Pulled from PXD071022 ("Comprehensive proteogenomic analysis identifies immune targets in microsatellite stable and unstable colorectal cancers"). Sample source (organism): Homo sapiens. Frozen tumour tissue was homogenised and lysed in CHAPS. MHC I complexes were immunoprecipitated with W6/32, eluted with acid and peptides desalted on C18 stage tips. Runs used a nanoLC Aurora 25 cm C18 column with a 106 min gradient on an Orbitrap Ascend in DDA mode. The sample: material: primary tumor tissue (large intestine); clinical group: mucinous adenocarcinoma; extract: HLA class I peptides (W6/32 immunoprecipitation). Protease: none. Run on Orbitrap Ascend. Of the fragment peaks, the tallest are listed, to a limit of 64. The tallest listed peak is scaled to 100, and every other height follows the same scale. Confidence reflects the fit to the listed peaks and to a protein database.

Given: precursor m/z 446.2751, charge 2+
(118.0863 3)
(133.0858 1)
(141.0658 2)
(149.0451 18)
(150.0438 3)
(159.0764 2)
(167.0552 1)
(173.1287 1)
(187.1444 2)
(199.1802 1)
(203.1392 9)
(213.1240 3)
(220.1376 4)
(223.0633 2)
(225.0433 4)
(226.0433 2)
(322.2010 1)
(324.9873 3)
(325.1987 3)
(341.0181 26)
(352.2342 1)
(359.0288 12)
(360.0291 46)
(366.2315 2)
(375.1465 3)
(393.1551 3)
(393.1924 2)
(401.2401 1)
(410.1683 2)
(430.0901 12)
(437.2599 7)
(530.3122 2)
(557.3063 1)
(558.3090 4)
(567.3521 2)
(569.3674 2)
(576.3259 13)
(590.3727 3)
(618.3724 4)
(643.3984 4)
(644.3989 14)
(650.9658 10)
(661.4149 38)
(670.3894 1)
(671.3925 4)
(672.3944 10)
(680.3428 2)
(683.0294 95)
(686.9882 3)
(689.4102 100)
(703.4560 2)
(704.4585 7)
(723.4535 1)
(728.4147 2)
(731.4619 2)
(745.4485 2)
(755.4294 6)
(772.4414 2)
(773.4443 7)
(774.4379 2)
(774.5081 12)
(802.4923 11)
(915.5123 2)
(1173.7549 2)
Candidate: APRPPGLLA
Confidence in the match: 99%
Elemental formula: C41H70N12O10 | Precursor mass error: +2.1 ppm | Matched intensity: 33% | Cleavages seen: 5 of 8 | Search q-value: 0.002 | Source protein: IgLON family member 5 (IGLON5, A6NGN9) | Measured neutral mass: 890.536 Da | Stretches of unproven order: A1-P2, P4-G6
Ion assignments:
* 203.14 = y2
* 325.20 = b3
* 567.35 = y6
* 576.33 = b6
* 618.37 = PRPPGL internal
* 661.41 = a7
* 689.41 = b7
* 723.45 = y7
* 802.49 = b8